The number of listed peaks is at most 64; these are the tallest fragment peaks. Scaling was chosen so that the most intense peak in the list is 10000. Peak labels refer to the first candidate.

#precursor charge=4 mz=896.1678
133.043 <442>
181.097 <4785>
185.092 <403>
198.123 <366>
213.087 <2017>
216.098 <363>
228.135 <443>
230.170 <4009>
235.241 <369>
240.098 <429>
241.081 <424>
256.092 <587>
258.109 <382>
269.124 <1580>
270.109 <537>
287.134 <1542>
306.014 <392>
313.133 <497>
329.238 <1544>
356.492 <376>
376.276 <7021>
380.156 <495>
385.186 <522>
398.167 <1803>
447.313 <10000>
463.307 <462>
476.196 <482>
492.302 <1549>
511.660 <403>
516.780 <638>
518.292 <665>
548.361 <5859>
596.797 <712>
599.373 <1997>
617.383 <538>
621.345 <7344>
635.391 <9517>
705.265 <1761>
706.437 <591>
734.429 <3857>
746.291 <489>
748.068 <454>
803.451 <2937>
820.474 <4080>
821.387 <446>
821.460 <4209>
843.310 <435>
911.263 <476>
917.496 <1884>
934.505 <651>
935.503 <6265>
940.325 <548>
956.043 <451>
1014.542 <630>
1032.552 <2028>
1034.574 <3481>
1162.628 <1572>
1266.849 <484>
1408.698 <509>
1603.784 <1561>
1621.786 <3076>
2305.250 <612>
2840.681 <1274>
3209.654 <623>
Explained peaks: 376.28 y1 | 447.31 y2 | 548.36 y3 | 635.39 y4 | 820.47 y6 | 1032.55 y8 | 516.78 y8++ | 596.80 y9++ | 329.24 b1 | 492.30 b2 | 621.35 b3 | 734.43 b4 | 821.46 b5 | 935.50 b6 | 1034.57 b7 | 1162.63 b8 | 1621.79 b12 | 617.38 y4-H2O | 1014.54 y8-H2O | 803.45 b5-H2O | 917.50 b6-H2O | 1603.78 b12-H2O | 706.44 a4 | 185.09 internal-PD-CO | 213.09 internal-PD | 216.10 internal-SQ | 228.14 internal-VQ | 240.10 internal-QE-H2O | 258.11 internal-QE | 270.11 internal-PDG | 398.17 internal-PDGQ | 133.04 immonium C(cam) | 230.17 tag ion
Peptide: (tmt)-VYELSNVQEDSQPM(ox)C(cam)YSNC(cam)PDGQSTAK(tmt)
Match confidence: 90%
Alternative assignments: none in contention
PTMs: a TMT 6/10/11-plex tag on the N-terminus, oxidation on M14, carbamidomethylation on C15, carbamidomethylation on C19 and a TMT 6/10/11-plex tag on K27
Calculated monoisotopic mass: 3580.6162 Da
Precursor mass error: +7.2 ppm
Intensity explained: 78%
Backbone bonds with an ion: 16 of 26
Organism: Homo sapiens
Neutral mass: 3580.642 Da

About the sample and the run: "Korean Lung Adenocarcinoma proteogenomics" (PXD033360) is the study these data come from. Derived from Homo sapiens. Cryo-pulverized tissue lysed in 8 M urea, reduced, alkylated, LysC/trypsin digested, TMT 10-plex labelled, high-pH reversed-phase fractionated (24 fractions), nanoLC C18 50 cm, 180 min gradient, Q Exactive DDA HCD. Sample details: material: lung tissue; clinical group: never-smoker lung adenocarcinoma without EGFR or ALK alteration; extract: tryptic peptides, high-pH reversed-phase fraction, global proteome; fraction: 5. Proteolysis: trypsin. MS instrument: Q Exactive | fragmentation: HCD.